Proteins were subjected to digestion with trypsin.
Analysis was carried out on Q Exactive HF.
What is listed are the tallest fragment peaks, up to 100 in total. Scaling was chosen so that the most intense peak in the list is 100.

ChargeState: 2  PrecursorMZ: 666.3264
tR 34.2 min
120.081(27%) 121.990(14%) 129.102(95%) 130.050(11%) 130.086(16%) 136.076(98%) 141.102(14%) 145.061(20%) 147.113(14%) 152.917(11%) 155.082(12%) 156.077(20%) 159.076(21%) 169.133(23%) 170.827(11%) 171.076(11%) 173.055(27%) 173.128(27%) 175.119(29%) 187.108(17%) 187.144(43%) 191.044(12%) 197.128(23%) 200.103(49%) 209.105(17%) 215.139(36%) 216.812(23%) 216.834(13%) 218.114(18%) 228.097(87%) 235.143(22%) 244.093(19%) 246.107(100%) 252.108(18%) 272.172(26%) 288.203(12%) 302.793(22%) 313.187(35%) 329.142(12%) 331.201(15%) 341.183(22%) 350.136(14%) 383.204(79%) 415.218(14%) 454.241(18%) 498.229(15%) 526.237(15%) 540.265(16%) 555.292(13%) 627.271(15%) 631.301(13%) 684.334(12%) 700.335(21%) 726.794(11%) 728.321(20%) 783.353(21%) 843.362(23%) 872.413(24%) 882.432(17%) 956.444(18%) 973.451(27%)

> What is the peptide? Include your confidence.
SGTLTTSETAHNL
Confidence: high, 99%
Alternative assignments: none

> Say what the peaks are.
383.204 y_3 +HNL, 454.241 y_4 +A, 555.292 y_5 +T, 684.334 y_6 +E, 872.413 y_8 +TS, 973.451 y_9 +T, 145.061 b_2 +SG, 246.107 b_3 +T, 956.444 y_9-NH3, 228.097 b_3-H2O, 341.183 b_4-H2O, 218.114 a_3

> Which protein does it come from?
Elongation factor 2 (IFM46972_04705, A0A8H3RXQ3, Aspergillus udagawae), residues 522 to 534 (not unique: other genes encoding it, 4).

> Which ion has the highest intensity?
The ion b_3 gives the peak at m/z 246.107; it corresponds to the first 3 residues (SGT), charge 1+.

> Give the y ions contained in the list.
y3, y4, y5, y6, y8 and y9.

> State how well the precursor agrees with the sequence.
The calculated value is m/z 666.3255, and the resulting error is +1.3 ppm.